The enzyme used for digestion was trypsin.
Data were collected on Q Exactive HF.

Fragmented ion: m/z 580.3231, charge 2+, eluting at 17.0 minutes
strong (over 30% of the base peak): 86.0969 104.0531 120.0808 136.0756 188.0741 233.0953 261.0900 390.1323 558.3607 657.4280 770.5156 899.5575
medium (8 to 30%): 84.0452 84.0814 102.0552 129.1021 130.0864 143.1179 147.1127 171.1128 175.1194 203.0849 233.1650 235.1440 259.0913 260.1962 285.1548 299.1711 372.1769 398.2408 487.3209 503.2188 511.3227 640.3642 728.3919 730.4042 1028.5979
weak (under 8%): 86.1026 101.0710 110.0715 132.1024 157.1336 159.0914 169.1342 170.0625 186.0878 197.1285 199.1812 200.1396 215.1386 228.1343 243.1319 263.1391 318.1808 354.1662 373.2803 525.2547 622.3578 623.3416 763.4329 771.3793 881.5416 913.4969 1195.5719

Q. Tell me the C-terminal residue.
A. That is lysine (K).

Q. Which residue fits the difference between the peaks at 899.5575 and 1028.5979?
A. Peak-to-peak difference 129.0404; matches glutamate (E), residue mass 129.0426.

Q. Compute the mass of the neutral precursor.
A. 1158.632 Da, the result of (m/z minus 1.00728) times 2.

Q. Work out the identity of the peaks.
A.
  147.11 y_1
  260.20 y_2
  373.28 y_3
  487.32 y_4
  558.36 y_5
  657.43 y_6
  770.52 y_7
  899.56 y_8
  1028.60 y_9
  261.09 b_2
  390.13 b_3
  503.22 b_4
  129.10 y_1-H2O
  130.09 y_1-NH3
  881.54 y_8-H2O
  233.10 a_2
  143.12 int VA-CO
  171.11 int VA
  186.09 int AN
  200.14 int NL-CO
  215.14 int EL-CO
  228.13 int NL
  243.13 int EL
  259.09 int EE
  285.15 int VAN
  299.17 int ANL
  354.17 int EEL-H2O
  372.18 int EEL
  398.24 int LVAN
  84.05 immonium E-H2O
  84.08 immonium K-NH3
  86.10 immonium L/I
  102.06 immonium E
  104.05 immonium M

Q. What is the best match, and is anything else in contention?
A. MEELVANLIK [0.99]

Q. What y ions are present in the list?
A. y1, y2, y3, y4, y5, y6, y7, y8 and y9.

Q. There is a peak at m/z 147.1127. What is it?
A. The identity of the m/z 147.1127 peak is y_1: the last residue (K), charge 1+.